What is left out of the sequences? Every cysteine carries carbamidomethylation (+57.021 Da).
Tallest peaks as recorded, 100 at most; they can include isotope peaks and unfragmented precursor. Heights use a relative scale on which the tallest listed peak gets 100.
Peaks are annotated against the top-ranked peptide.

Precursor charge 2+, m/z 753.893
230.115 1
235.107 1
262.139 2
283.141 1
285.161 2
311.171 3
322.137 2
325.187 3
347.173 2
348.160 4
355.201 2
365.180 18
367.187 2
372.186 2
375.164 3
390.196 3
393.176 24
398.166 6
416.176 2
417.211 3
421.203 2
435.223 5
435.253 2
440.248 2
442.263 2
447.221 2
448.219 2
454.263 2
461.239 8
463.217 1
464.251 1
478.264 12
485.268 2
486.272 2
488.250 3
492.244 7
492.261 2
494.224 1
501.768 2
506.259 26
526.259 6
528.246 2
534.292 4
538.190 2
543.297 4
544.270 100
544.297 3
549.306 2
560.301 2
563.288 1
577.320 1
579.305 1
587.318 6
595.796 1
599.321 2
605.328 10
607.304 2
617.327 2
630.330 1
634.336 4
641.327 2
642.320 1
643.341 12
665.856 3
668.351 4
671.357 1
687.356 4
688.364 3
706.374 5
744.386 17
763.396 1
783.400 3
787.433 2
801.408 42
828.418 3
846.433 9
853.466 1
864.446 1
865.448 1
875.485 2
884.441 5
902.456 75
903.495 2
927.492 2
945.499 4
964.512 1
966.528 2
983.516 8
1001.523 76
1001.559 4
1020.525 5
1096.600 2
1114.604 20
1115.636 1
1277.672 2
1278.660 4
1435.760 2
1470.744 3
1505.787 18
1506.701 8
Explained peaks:
y2 +DK: 262.139
y3 +Q: 390.196
y4 +G: 447.221
y5 +P: 544.270
y6 +V: 643.341
y7 +T: 744.386
y8 +G: 801.408
y9 +T: 902.456
y10 +V: 1001.523
y11 +I: 1114.604
y12 +Y: 1277.672
b3 +ASA: 230.115
b4 +Y: 393.176
b5 +I: 506.259
b6 +V: 605.328
b7 +T: 706.374
b8 +G: 763.396
b9 +T: 864.446
y3-H2O: 372.186
y5-H2O: 526.259
y8-H2O: 783.400
y9-H2O: 884.441
y10-H2O: 983.516
y10-H2O++: 492.261
y11-H2O: 1096.600
y12-H2O++: 630.330
y13-H2O++: 665.856
b4-H2O: 375.164
b5-H2O: 488.250
b6-H2O: 587.318
b9-H2O: 846.433
b10-H2O: 945.499
a4: 365.180
a5: 478.264
int AY: 235.107
int PGQ: 283.141
int SAY: 322.137
int PGQD: 398.166
int SAYI: 435.223
b9 M+1: 865.448
What it could be:
#1 ASAYIVTGTVPGQDK [0.99]
Formula: C66H107N17O23
Theoretical neutral mass: 1505.7726 Da
Backbone bonds with an ion: 11 of 14
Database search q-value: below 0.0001
Protein: Uncharacterized protein LOC109101848 (LOC109101848, A0A9Q9XYJ4)
Position in protein: 210-224
Residues whose order the peaks leave open: A1-A3, D14-K15

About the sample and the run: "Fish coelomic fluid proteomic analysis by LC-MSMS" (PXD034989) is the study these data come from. Proteolysis: trypsin. Recorded on timsTOF Pro.